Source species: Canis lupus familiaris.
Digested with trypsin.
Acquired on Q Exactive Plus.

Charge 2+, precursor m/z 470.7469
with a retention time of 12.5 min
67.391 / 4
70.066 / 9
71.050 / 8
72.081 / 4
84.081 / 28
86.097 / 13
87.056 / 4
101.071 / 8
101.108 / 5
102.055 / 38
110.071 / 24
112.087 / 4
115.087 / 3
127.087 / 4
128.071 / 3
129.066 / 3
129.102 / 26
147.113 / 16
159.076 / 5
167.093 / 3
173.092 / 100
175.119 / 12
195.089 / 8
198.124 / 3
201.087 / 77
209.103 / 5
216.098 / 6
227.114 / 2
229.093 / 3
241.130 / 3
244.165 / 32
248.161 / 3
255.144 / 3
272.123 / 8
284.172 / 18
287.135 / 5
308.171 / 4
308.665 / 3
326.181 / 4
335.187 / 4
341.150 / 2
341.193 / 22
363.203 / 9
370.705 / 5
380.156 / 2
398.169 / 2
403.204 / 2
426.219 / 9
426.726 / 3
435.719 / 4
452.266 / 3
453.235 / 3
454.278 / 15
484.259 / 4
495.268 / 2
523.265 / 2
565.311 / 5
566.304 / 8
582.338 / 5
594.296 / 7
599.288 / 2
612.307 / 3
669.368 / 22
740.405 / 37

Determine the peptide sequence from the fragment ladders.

Precursor (2+) at m/z 470.7469: neutral mass 939.479 Da.

From the C-terminus, the y series, with water plus one proton (19.018) as its origin:
y1 147.113: +128.095 = K
y2 284.172: +137.059 = H
y3 341.193: +57.021 = G
y4 454.278: +113.085 = L/I
y5 582.338: +128.060 = Q
y6 669.368: +87.030 = S
y7 740.405: +71.037 = A
Gap from the last y ion to MH+: 200.08 = a gap that may be A + E (this step gives no order)

From the N-terminus, the b series, with one proton (1.007) as its origin:
b2 201.087: +200.080 = a gap that may be A + E (this step gives no order)
b3 272.123: +71.036 = A

Partial sequence: [gap 200.080]ASQLGHK. Any L could be I.

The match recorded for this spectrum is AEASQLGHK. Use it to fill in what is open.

AE accounts for the 200.080 gap (calc. 200.080).
Whole peptide: calculated 939.477 Da, measured 939.479.

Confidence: 99%
Marked peaks:
* 147.113 = y1
* 284.172 = y2
* 341.193 = y3
* 454.278 = y4
* 582.338 = y5
* 669.368 = y6
* 335.187 = y6++
* 740.405 = y7
* 370.705 = y7++
* 201.087 = b2
* 272.123 = b3
* 129.102 = y1-H2O
* 565.311 = y5-NH3
* 326.181 = y6-H2O++
* 426.219 = y8-H2O++
* 173.092 = a2
* 159.076 = internal AS
* 167.093 = internal GH-CO
* 195.089 = internal GH
* 216.098 = internal SQ
* 287.135 = internal ASQ
* 308.171 = internal LGH
* 84.081 = imm(K-NH3)
* 86.097 = imm(L/I)
* 101.071 = imm(Q)
* 101.108 = imm(K)
* 102.055 = imm(E)
* 110.071 = imm(H)